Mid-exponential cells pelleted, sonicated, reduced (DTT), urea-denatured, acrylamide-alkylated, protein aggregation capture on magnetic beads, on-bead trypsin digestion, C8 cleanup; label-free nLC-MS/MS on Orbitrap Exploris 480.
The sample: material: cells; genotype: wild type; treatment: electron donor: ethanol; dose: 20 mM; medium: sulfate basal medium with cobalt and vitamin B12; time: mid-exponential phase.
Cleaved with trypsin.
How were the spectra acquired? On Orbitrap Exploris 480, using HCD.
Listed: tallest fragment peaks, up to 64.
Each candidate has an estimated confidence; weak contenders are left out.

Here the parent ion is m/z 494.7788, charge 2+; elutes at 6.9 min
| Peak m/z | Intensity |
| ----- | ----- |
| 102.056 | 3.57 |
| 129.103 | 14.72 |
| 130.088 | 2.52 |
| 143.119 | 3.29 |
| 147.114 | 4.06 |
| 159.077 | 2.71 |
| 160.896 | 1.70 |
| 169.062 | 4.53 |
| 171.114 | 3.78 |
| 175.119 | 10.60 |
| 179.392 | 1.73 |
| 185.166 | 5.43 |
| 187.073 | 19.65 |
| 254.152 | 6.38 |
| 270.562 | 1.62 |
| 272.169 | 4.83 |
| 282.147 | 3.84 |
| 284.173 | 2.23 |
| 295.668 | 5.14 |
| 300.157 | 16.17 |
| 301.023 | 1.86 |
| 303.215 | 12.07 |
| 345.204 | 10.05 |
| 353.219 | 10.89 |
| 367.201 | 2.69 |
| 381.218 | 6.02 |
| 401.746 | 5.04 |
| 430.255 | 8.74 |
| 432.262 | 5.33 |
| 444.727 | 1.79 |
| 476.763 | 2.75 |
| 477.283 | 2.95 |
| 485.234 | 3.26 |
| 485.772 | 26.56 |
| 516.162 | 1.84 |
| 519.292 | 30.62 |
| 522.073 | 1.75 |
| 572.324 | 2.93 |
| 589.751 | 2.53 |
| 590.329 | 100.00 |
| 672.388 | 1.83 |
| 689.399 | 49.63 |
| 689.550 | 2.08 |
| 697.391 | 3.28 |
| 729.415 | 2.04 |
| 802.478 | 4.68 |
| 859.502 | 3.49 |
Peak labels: 175.119 y1; 303.215 y2; 432.262 y3; 519.292 y4; 590.329 y5; 295.668 y5++; 689.399 y6; 345.204 y6++; 802.478 y7; 401.746 y7++; 859.502 y8; 430.255 y8++; 187.073 b2; 300.157 b3; 572.324 y5-H2O; 169.062 b2-H2O; 282.147 b3-H2O; 381.218 b4-H2O; 102.056 a1; 159.077 a2; 485.772 prec-H2O++; 143.119 internal-GL-CO; 171.114 internal-GL
Ranking:
* EGLVASEKR [99%]
Modified residues: none; Error: +8.2 ppm; Share of listed intensity explained: 80%; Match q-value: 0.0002; Protein: Penicillin-binding protein (C3Y92_04585, A0A4P6HHR4); Measured neutral mass: 987.543 Da; Order not shown by the fragments: none